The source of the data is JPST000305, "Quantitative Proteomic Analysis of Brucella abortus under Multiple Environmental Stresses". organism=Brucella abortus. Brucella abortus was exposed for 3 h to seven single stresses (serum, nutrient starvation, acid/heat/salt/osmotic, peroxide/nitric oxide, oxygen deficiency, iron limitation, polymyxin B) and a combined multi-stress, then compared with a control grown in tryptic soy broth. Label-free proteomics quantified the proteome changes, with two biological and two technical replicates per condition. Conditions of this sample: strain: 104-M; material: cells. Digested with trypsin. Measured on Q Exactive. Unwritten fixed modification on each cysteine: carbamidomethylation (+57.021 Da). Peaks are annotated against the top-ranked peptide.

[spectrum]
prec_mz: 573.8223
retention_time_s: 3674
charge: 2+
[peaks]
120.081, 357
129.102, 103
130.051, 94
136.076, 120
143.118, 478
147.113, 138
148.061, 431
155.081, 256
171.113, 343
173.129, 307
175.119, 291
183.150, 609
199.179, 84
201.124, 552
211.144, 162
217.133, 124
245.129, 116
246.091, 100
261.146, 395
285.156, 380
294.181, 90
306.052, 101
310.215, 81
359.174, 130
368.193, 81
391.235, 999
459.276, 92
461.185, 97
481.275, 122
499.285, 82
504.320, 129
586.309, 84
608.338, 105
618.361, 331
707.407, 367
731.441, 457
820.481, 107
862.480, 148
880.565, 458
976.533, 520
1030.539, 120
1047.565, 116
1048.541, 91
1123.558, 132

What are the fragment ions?
147.11	y1
294.18	y2
391.24	y3
504.32	y4
618.36	y5
731.44	y6
862.48	y7
976.53	y8
1047.57	y9
171.11	b2
285.16	b3
129.10	y1-H2O
1030.54	y9-NH3
143.12	a2
183.15	LP-CO internal
211.14	LP internal
245.13	ML internal
246.09	NM internal
359.17	NML internal
120.08	immonium F

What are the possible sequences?
VANMLNLPFK
Match confidence: confident, 99%